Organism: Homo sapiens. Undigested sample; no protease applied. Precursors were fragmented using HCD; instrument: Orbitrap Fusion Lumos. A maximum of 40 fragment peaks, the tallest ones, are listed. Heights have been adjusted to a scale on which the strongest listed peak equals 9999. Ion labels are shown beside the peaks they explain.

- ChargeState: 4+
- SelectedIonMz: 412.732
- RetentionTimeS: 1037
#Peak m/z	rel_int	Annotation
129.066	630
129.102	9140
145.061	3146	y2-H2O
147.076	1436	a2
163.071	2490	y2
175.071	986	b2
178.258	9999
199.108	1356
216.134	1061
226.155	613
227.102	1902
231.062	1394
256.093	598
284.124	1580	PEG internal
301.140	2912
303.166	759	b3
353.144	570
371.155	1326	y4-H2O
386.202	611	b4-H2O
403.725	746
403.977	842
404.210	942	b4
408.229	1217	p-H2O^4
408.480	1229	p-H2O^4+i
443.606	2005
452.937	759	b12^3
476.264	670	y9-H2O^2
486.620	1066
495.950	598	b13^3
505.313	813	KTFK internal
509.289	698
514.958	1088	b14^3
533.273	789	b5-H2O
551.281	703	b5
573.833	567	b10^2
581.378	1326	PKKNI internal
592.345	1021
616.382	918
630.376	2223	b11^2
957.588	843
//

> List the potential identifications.
SSKTFKPKKNIPEGS
Estimated probability: 99%
Next best: none found

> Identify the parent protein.
MOB kinase activator 1A (MOB1A, Q9H8S9), residues 9 to 23 (other genes whose proteins hold it: 1).